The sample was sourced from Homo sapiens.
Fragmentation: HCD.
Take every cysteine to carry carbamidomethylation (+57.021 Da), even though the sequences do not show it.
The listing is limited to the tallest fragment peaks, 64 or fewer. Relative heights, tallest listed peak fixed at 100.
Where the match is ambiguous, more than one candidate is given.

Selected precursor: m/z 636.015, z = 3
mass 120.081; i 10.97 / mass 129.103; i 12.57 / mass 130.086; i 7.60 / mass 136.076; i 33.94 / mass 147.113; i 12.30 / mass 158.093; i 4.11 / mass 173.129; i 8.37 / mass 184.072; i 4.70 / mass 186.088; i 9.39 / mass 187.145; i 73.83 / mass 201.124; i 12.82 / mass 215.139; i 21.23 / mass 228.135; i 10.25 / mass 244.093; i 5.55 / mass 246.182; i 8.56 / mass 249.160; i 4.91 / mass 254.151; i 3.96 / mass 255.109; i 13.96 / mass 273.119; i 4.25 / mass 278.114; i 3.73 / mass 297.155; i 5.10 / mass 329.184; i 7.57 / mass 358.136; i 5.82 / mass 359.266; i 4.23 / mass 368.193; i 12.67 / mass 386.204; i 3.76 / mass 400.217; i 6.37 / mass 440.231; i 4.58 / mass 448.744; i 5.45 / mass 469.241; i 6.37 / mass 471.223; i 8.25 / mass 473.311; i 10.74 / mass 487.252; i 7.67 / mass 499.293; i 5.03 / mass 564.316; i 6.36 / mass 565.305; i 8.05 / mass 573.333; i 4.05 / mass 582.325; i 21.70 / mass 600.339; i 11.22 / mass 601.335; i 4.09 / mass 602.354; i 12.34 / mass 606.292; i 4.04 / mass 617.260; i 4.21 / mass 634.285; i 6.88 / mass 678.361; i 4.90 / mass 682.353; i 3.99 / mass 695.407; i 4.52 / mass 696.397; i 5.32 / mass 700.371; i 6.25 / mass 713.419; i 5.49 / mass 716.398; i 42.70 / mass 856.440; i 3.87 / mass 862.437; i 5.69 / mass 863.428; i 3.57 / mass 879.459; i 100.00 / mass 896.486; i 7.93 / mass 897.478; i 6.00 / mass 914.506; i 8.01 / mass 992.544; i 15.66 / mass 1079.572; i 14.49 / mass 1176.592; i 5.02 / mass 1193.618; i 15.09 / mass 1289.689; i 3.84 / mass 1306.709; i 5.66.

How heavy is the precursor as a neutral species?
First m/z − 1.00728, then × 3: 1905.023 Da.

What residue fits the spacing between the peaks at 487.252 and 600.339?
Gap: 113.087 | Match: leucine or isoleucine (L/I) | Residue mass: 113.084

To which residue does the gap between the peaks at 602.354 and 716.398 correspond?
The observed gap, 114.044, agrees with the residue mass of asparagine (N), 114.043.

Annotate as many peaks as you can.
147.113 is y1, 246.182 is y2, 359.266 is y3, 473.311 is y4, 602.354 is y5, 716.398 is y6, 879.459 is y7, 440.231 is y7^2, 992.544 is y8, 1079.572 is y9, 1193.618 is y10, 1306.709 is y11, 215.139 is b2, 329.184 is b3, 400.217 is b4, 487.252 is b5, 600.339 is b6, 713.419 is b7, 914.506 is b9, 129.103 is y1-H2O, 130.086 is y1-NH3, 862.437 is y7-NH3, 1176.592 is y10-NH3, 1289.689 is y11-NH3, 469.241 is b5-H2O, 582.325 is b6-H2O, 695.407 is b7-H2O, 696.397 is b7-NH3, 896.486 is b9-H2O, 897.478 is b9-NH3, 187.145 is a2, 158.093 is internal NA-CO, 173.129 is internal SI-CO, 186.088 is internal NA, 201.124 is internal SI, 228.135 is internal LN, 244.093 is internal NE, 255.109 is internal NAS-H2O, 273.119 is internal NAS, 278.114 is internal YN, 358.136 is internal NEN, 386.204 is internal LNAS, 471.223 is internal NENL, 136.076 is imm(Y)

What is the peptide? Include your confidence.
TLNASILNSLYNENLVK
Conf.: 0.99
Other candidates: -

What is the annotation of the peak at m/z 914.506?
m/z 914.506 represents b9, namely the first 9 residues (TLNASILNS), charge 1+.

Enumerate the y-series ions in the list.
y1, y2, y3, y4, y5, y6, y7, y8, y9, y10 and y11.

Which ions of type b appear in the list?
b2, b3, b4, b5, b6, b7 and b9.